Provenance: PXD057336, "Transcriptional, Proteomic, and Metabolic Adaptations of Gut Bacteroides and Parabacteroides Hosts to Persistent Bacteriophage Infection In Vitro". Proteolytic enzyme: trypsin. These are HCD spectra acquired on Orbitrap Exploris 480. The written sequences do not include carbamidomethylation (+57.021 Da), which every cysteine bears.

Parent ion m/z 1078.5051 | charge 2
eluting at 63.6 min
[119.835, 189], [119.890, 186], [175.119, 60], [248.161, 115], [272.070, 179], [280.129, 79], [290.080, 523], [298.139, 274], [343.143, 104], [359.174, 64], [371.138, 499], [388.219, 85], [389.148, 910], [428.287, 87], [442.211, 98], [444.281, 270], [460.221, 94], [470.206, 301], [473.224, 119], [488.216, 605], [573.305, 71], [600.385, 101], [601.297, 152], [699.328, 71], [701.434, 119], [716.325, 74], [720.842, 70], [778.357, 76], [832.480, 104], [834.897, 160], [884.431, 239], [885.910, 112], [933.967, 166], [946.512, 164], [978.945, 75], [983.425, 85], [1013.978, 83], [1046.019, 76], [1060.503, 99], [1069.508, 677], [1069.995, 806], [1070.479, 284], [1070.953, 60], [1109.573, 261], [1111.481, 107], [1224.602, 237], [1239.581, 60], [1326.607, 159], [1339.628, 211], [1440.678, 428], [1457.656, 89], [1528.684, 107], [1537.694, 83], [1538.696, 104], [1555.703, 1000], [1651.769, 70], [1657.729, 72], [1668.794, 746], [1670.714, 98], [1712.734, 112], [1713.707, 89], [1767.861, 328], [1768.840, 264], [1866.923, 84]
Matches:
1. ECVVIDTDDYNMTRPVTK: 99%
Mods: only the fixed ones; Chemical formula: C90H146N24O33S2; Precursor mass error: +1.4 ppm; Bond coverage: 14 of 17; Order not shown by the fragments: N11-M12, P15-V16, T17-K18
Annotated peaks:
  248.16 y2
  272.07 b2-H2O
  290.08 b2
  359.17 internal CVV
  371.14 b3-H2O
  389.15 b3
  444.28 y4
  460.22 a4
  470.21 b4-H2O
  488.22 b4
  573.31 a5
  600.39 y5
  601.30 b5
  701.43 y6
  716.33 b6
  720.84 y12²⁺
  778.36 y13²⁺
  834.90 y14²⁺
  884.43 y15²⁺
  933.97 y16²⁺
  946.51 y8
  1013.98 y17²⁺
  1070.00 parent-NH3²⁺
  1109.57 y9
  1224.60 y10
  1339.63 y11
  1440.68 y12
  1537.69 y13-H2O
  1538.70 y13-H2O 13C
  1555.70 y13
  1651.77 y14-NH3
  1668.79 y14
  1712.73 b14
  1767.86 y15
  1866.92 y16